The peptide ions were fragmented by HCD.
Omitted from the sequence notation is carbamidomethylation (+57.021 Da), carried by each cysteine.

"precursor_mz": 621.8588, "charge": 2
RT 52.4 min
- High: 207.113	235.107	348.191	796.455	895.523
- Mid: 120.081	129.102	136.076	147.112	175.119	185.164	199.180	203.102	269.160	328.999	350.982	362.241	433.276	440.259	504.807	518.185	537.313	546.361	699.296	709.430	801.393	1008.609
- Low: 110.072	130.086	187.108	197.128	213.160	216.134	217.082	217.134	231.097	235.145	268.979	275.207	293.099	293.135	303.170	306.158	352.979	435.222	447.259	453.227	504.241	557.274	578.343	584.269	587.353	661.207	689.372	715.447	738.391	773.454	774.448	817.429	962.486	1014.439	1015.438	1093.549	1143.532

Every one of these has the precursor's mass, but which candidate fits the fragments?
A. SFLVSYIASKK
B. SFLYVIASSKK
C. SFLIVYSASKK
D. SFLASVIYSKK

Answer: A, SFLVSYIASKK.

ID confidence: 99%
What each peak is:
120.081 → imm. F
129.102 → y1-H2O
130.086 → y1-NH3
136.076 → imm. Y
147.112 → y1
185.164 → int(LV-CO)
187.108 → int(VS)
207.113 → a2
213.160 → int(LV)
216.134 → int(SK)
235.107 → b2
275.207 → y2
348.191 → b3
362.241 → y3
433.276 → y4
435.222 → int(SYIA)
447.259 → b4
504.807 → y9²⁺
546.361 → y5
578.343 → y10²⁺
709.430 → y6
796.455 → y7
895.523 → y8
1008.609 → y9